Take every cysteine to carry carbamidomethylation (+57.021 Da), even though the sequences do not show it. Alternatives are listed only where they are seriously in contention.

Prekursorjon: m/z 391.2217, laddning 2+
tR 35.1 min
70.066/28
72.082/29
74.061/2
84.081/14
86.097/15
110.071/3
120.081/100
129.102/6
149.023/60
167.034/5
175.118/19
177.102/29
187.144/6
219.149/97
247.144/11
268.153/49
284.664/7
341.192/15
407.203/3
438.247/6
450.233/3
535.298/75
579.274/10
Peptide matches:
1) FVPPHGK (prob. 90%)
Error: +0.8 ppm; Explained intensity: 73%; Bond coverage: 3 of 6; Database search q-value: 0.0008; Protein match: Branched-chain-amino-acid aminotransferase (ilvE, Q88H54); Neutral mass: 780.429 Da; Order not shown by the fragments: F1-V2, H5-K7
Peak annotations: y3 = 341.192; y4 = 438.247; y5 = 535.298; y5++ = 268.153; b2 = 247.144; y1-H2O = 129.102; a2 = 219.149; immonium P = 70.066; immonium V = 72.082; immonium K-NH3 = 84.081; immonium H = 110.071; immonium F = 120.081

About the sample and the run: The sample originates from Pseudomonas putida KT2440. Conditions of this sample: strain: PaW85 (KT2440 isogenic); material: whole cells; genotype: rluA deletion; medium: M9 glucose + casamino acids; time: mid-log phase. Protease: trypsin. MS used: LTQ Orbitrap XL.